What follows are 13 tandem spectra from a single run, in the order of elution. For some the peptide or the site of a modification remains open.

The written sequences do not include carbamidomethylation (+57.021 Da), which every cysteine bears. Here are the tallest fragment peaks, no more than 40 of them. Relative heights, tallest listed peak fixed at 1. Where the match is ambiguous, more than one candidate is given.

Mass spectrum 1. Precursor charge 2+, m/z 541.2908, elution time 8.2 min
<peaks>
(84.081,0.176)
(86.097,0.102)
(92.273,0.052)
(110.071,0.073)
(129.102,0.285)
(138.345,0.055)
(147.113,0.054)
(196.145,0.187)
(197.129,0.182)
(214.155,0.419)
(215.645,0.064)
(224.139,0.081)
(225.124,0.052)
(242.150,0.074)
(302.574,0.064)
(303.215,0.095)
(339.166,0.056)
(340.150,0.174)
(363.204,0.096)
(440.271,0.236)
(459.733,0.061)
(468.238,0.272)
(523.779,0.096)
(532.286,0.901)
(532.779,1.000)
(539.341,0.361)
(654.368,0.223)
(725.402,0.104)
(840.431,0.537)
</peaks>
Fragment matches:
532.779	prec-NH3 2+
532.286	prec-H2O 2+
840.431	y7
214.155	a2
539.341	y4
129.102	y1-H2O
468.238	b8 2+
440.271	y3
654.368	y5
84.081	immonium K-NH3
340.150	b3-NH3
725.402	y6
86.097	immonium L/I
363.204	y6 2+
303.215	y2
224.139	b2-H2O
242.150	b2
110.071	immonium H
339.166	b3-H2O
147.113	y1
225.124	b2-NH3
Proposed sequence: QLDADVHRK (firm)
Modifications: none
Cleavages seen: 7 of 8

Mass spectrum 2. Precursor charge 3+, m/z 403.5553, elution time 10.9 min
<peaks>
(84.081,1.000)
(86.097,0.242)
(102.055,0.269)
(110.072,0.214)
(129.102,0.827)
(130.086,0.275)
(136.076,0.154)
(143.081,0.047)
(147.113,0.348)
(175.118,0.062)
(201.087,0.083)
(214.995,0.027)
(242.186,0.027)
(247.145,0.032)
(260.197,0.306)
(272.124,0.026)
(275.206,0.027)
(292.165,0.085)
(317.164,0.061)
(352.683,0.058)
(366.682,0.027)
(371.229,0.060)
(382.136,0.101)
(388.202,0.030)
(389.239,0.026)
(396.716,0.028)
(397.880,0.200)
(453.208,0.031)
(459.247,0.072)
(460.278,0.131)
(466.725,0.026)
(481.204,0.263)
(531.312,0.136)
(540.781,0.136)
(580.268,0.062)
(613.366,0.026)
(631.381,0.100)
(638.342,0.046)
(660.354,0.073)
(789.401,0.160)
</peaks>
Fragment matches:
84.081	immonium K-NH3
129.102	y1-H2O
147.113	y1
260.197	y2
130.086	y1-NH3
102.055	immonium E
86.097	immonium L/I
397.880	prec-NH3 3+
789.401	y7
136.076	immonium Y
531.312	y5
540.781	y9 2+
460.278	y4
292.165	b2
201.087	int EA
660.354	y6
459.247	y8 2+
371.229	y3-H2O
143.081	int AA
242.186	y2-H2O
366.682	b6-NH3 2+
466.725	b8-NH3 2+
272.124	int EAA
389.239	y3
Proposed sequence: KYKEEAAELK (firm)
Modifications: none
Cleavages seen: 9 of 9

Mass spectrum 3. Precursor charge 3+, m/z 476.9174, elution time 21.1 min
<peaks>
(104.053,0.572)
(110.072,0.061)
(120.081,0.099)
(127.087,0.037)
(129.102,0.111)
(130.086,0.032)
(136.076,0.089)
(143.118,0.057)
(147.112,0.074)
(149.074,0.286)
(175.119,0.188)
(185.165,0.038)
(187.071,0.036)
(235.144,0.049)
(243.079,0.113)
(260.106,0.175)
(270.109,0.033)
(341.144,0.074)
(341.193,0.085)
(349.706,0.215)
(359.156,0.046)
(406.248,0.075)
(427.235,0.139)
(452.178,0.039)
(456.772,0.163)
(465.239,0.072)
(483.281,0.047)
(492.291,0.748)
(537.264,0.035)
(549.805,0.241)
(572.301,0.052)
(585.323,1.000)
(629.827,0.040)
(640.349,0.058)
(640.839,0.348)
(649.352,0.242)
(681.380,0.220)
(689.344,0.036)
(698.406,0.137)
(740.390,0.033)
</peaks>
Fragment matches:
585.323	y11 2+
492.291	y9 2+
104.053	immonium M
640.839	y12-NH3 2+
649.352	y12 2+
549.805	y10 2+
681.380	y6-NH3
349.706	y6 2+
175.119	y1
260.106	b2
456.772	y8 2+
698.406	y6
243.079	b2-NH3
341.193	y6-NH3 2+
406.248	y7 2+
640.349	y12-H2O 2+
483.281	y9-H2O 2+
359.156	int ADAT
187.071	int AD
Proposed sequence: MQADATLPAAQRR (firm)
Modifications: none
Cleavages seen: 8 of 12

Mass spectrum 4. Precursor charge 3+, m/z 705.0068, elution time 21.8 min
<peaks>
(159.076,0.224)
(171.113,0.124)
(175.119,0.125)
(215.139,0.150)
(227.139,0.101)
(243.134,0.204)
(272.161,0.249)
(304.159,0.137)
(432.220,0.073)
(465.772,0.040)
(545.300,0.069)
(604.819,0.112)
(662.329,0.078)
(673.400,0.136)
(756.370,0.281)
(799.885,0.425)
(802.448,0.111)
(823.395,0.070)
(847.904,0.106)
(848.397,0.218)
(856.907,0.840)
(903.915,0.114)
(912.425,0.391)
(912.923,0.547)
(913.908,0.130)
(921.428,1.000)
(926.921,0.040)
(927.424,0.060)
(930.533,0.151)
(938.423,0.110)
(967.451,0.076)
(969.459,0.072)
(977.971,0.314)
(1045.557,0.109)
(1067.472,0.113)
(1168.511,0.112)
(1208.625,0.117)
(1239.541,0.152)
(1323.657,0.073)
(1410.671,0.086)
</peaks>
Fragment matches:
921.428	y15 2+
856.907	y14 2+
912.923	y15-NH3 2+
799.885	y13 2+
912.425	y15-H2O 2+
977.971	y16 2+
756.370	y12 2+
272.161	b3
159.076	b2
848.397	y14-NH3 2+
243.134	int IE
930.533	y7
215.139	int IE-CO
304.159	y2
673.400	y5
175.119	y1
1208.625	y9
604.819	y9 2+
802.448	y6
1045.557	y8
847.904	y14-H2O 2+
662.329	y10 2+
1323.657	y10
432.220	y3
969.459	y16-NH3 2+
545.300	y4
465.772	y7 2+
Proposed sequence: SAIENSTSDYDKEKLQER (firm)
Modifications: none
Cleavages seen: 15 of 17

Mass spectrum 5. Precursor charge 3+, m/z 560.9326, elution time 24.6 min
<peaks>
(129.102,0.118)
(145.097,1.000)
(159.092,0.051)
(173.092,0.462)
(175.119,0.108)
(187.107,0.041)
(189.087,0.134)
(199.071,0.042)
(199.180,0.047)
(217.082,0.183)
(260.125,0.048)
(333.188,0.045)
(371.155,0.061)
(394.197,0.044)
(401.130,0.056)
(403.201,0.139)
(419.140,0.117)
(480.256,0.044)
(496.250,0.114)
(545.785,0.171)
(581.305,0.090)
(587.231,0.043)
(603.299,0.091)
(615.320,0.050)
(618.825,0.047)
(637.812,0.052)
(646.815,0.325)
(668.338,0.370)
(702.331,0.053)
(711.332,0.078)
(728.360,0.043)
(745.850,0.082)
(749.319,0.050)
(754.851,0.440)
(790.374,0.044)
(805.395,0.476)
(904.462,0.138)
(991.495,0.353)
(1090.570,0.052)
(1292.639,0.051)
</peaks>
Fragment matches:
145.097	a2
805.395	y7
173.092	b2
754.851	y14 2+
668.338	y6
991.495	y9
646.815	y12 2+
217.082	int SE
545.785	y10 2+
403.201	y7 2+
904.462	y8
189.087	int ST
419.140	int SESD
496.250	y9 2+
175.119	y1
603.299	y11 2+
581.305	y5
745.850	y14-H2O 2+
711.332	y13 2+
371.155	b4-H2O
702.331	y13-H2O 2+
1090.570	y10
637.812	y12-H2O 2+
260.125	b3
333.188	y3
480.256	y4
790.374	y15 2+
394.197	y7-H2O 2+
199.071	int SE-H2O
187.107	int VS
Proposed sequence: TASESDVSVHSTFASR (firm)
Modifications: none
Cleavages seen: 14 of 15

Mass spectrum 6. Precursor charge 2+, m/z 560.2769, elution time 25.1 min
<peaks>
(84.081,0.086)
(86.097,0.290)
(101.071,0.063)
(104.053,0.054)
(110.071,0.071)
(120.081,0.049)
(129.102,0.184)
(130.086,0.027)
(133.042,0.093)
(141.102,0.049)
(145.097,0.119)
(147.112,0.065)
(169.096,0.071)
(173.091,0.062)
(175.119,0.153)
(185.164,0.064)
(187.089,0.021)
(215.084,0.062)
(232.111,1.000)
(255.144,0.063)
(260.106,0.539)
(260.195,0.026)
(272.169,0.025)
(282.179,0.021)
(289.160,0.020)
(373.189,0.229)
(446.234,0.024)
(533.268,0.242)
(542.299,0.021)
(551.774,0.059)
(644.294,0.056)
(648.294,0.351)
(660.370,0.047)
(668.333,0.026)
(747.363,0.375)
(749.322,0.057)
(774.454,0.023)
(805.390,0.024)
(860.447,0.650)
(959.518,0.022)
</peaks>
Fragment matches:
232.111	a2
860.447	y8
260.106	b2
747.363	y7
648.294	y6
86.097	immonium L/I
533.268	y5
373.189	b3
175.119	y1
133.042	a1
255.144	y2-NH3
272.169	y2
446.234	y4
959.518	y9
Proposed sequence: CVLVDSSSPR (firm)
Modifications: only the fixed ones
Cleavages seen: 8 of 9

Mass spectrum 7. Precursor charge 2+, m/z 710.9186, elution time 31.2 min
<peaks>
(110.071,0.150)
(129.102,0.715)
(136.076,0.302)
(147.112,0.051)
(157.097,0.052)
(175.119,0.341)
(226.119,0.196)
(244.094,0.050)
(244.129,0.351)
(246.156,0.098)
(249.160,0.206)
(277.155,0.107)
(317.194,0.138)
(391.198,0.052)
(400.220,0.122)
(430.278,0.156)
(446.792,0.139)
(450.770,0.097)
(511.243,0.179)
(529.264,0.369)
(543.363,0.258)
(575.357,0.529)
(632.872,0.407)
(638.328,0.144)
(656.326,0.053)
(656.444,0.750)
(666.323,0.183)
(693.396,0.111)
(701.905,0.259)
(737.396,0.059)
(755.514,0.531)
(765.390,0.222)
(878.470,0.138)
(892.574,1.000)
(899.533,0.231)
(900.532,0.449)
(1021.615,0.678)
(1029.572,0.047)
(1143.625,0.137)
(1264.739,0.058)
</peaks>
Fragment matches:
892.574	y8
656.444	y6
129.102	a2
1021.615	y9
755.514	y7
575.357	y10 2+
632.872	y11 2+
529.264	b5
244.129	a3
175.119	y1
543.363	y5
765.390	b7
666.323	b6
430.278	y4
110.071	immonium H
638.328	a6
446.792	y8 2+
878.470	b8
317.194	y3
400.220	b4
246.156	y2
737.396	a7
1264.739	y11
157.097	b2
Proposed sequence: GVDKEHVLLLAAR (firm)
Modifications: none
Cleavages seen: 11 of 12

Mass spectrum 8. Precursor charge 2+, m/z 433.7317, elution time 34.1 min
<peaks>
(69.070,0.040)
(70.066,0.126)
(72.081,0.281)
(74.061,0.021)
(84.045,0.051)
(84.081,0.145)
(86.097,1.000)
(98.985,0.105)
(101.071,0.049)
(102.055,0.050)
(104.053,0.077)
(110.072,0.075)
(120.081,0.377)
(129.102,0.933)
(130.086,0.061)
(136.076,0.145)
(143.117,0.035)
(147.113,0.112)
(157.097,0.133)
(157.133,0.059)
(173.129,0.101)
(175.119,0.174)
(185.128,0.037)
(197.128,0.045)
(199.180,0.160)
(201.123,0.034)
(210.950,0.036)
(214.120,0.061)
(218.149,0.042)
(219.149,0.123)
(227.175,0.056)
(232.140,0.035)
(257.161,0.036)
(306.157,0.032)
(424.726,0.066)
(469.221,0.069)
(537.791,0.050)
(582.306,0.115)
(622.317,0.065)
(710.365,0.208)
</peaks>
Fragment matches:
86.097	immonium L/I
129.102	a2
72.081	immonium V
710.365	y6
175.119	y1
136.076	immonium Y
157.097	b2
582.306	y4
104.053	immonium M
469.221	y3
424.726	prec-H2O 2+
214.120	b3
157.133	int AL-CO
185.128	int AL
306.157	y2
Proposed sequence: GVGALYMR (firm)
Modifications: none
Cleavages seen: 6 of 7

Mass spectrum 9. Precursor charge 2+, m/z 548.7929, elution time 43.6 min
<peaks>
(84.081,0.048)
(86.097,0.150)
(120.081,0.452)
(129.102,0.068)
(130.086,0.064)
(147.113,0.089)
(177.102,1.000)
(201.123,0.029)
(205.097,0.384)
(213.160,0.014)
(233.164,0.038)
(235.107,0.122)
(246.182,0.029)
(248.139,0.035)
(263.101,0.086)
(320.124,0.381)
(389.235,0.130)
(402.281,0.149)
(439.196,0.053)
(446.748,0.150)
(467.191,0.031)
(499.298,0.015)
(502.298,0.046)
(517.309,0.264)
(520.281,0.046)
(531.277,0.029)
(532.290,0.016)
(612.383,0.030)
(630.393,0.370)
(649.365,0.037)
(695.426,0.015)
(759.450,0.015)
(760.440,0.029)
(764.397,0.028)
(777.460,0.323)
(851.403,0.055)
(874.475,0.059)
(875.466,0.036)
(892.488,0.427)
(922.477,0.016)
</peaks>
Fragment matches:
177.102	a2
120.081	immonium F
892.488	y7
205.097	b2
320.124	b3
630.393	y5
777.460	y6
517.309	y4
446.748	y7 2+
86.097	immonium L/I
389.235	y6 2+
235.107	int DF-CO
147.113	y1
263.101	int DF
129.102	y1-H2O
130.086	y1-NH3
874.475	y7-H2O
851.403	b7
439.196	a4
84.081	immonium K-NH3
875.466	y7-NH3
467.191	b4
612.383	y5-H2O
246.182	y2
760.440	y6-NH3
532.290	int DFIR
759.450	y6-H2O
499.298	y4-H2O
Proposed sequence: FGDFIRDVK (fair); else GFDFIRDVK (speculative); else FGDFIDRVK (speculative)
These differ by one swap of neighbours.

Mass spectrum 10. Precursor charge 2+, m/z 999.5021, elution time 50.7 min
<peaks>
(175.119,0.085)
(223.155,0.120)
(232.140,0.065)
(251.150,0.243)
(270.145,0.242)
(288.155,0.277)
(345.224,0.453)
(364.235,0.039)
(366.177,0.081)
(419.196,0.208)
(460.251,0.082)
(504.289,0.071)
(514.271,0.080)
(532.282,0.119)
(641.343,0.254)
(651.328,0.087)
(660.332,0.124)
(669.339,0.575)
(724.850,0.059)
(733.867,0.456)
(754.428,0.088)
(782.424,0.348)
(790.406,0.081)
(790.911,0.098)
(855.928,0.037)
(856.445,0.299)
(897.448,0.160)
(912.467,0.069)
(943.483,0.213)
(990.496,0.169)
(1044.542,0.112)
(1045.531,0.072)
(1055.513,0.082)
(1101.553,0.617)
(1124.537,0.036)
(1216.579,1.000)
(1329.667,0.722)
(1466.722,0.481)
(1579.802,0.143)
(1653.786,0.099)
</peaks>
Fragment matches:
1216.579	y12
1329.667	y13
1101.553	y11
669.339	b6
1466.722	y14
733.867	y14 2+
345.224	y3
782.424	b7
856.445	y8
288.155	b3
641.343	a6
251.150	int LH
270.145	b3-H2O
943.483	y9
419.196	b4
990.496	prec-H2O 2+
897.448	b8
1579.802	y15
660.332	y6
223.155	int LH-CO
532.282	b5
1044.542	y10
1653.786	b16
790.911	y15 2+ isotope
754.428	a7
651.328	b6-H2O
175.119	y1
460.251	y4
1055.513	b10
366.177	int HID
790.406	y15 2+
514.271	b5-H2O
912.467	y17 2+
232.140	y2
364.235	int LHI
855.928	y16 2+
1124.537	b11-H2O
Proposed sequence: SSLMLHIDGTSPVAEDIGR (firm)
Modifications: none
Cleavages seen: 15 of 18

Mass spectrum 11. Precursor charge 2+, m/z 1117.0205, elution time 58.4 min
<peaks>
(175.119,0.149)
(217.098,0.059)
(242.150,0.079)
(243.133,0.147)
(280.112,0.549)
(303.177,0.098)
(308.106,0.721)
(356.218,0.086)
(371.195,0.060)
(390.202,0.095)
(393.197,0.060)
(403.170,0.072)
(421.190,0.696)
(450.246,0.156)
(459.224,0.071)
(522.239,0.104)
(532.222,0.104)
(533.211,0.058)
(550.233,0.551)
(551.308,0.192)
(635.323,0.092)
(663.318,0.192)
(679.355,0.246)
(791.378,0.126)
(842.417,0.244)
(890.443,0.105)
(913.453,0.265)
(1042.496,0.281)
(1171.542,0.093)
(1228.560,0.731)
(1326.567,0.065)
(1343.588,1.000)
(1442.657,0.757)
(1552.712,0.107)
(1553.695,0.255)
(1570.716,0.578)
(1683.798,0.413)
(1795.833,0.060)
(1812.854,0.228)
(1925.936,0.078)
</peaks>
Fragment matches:
1343.588	y11
1442.657	y12
1228.560	y10
308.106	b2
421.190	b3
1570.716	y13
550.233	b4
280.112	a2
1683.798	y14
1042.496	y8
913.453	y7
1553.695	y13-NH3
679.355	y5
842.417	y6
1812.854	y15
663.318	b5
450.246	y3
175.119	y1
243.133	int LE
791.378	b6
1552.712	y13-H2O
890.443	b7
522.239	a4
532.222	b4-H2O
303.177	y2
390.202	int FLE
1171.542	y9
635.323	a5
356.218	int LEL
242.150	int LQ
1925.936	y16
1326.567	y11-NH3
393.197	a3
371.195	int ELQ
Proposed sequence: CFLELQVDGEEAYQTFQR (firm)
Modifications: only the fixed ones
Cleavages seen: 15 of 17

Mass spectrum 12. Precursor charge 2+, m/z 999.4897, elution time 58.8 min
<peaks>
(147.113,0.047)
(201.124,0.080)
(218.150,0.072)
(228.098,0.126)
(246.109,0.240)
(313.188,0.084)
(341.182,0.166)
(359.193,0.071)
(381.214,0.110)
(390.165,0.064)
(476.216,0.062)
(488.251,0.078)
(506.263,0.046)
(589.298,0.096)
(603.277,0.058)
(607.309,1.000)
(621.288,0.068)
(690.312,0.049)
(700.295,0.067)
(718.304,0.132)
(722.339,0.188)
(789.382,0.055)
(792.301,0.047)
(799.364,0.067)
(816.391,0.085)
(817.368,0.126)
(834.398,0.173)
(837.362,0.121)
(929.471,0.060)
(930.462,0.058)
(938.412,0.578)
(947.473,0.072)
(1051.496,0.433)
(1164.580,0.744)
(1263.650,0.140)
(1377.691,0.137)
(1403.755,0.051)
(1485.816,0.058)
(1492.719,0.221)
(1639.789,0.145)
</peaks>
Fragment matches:
607.309	y5
1164.580	y10
938.412	y8
1051.496	y9
246.109	b3
1492.719	y13
722.339	y6
834.398	b8
341.182	b4-H2O
1639.789	y14
1263.650	y11
1377.691	y12
718.304	b7-NH3
817.368	b8-NH3
228.098	b3-H2O
837.362	y7
381.214	y3
589.298	y5-H2O
816.391	b8-H2O
201.124	y2-NH3
488.251	b5-H2O
218.150	y2
359.193	b4
621.288	b6
390.165	int PEY
476.216	int FDNV
929.471	b9-H2O
930.462	b9-NH3
603.277	b6-H2O
147.113	y1
506.263	b5
Proposed sequence: SGTLFDNVLITDDPEYAK (firm)
Modifications: none
Cleavages seen: 14 of 17

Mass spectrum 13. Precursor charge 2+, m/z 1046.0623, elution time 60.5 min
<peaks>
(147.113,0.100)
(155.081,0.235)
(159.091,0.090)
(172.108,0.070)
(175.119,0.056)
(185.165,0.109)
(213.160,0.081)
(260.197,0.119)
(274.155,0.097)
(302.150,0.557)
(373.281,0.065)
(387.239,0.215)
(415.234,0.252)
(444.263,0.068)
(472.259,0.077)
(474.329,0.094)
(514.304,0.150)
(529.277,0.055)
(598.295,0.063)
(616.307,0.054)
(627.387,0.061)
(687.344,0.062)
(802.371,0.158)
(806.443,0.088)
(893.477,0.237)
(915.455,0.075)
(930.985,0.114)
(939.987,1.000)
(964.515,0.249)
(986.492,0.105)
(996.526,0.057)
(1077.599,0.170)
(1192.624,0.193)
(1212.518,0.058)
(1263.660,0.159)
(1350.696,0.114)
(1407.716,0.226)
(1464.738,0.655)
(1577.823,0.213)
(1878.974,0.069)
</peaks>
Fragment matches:
939.987	y19 2+
1464.738	y15
302.150	int PGF
415.234	int LPGF
964.515	y9
893.477	y8
155.081	int PG
1407.716	y14
1577.823	y16
1192.624	y11
1077.599	y10
1263.660	y12
514.304	b5
260.197	y2
1350.696	y13
930.985	y19-H2O 2+
185.165	a2
147.113	y1
474.329	y4
806.443	y7
213.160	b2
472.259	int PGFLG
1878.974	y19
373.281	y3
627.387	b6
996.526	y20 2+
529.277	int PGFLGG
Proposed sequence: VLPGFLGGSADLASSNMTLLK (firm)
Modifications: none
Cleavages seen: 16 of 20

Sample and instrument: Proteins were cut into peptides with trypsin. Data acquired on Q Exactive HF.